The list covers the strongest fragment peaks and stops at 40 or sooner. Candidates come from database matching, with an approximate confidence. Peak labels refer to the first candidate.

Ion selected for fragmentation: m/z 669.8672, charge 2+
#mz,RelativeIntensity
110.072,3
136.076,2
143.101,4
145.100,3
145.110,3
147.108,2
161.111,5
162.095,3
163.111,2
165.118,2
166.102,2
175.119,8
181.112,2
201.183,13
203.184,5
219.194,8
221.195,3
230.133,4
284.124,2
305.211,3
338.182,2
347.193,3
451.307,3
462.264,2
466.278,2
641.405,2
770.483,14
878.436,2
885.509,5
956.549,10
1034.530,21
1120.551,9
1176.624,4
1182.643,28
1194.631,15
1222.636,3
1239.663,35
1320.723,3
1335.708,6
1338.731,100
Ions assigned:
  175.12 y1+
  338.18 y2+
  770.48 y3+
  885.51 y4+
  956.55 y5+
  1182.64 y7+
  1239.66 y8+
  1222.64 y8-NH3+
  1338.73 precursor+
  284.12 int(GPE)
  136.08 imm Y
  305.21 cleaved tag
Top hit: VGPEADK[+304.2054]YR, 99%
Mods: an iTRAQ 8-plex tag on K7
Molecular formula: C52[13C]7H95N16[15N]O18
Theoretical neutral mass: 1337.7246 Da
Precursor error: -3.6 ppm
Species: Homo sapiens

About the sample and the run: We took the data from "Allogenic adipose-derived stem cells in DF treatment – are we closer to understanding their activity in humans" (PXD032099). Sample: Homo sapiens. Sample details: material: wound scraping; clinical group: neuropathic diabetic foot ulcer. Peptides were generated by digestion with trypsin. Spectra from Q Exactive. Fragment m/z values are singly charged equivalents where a charge could be assigned, and as recorded otherwise.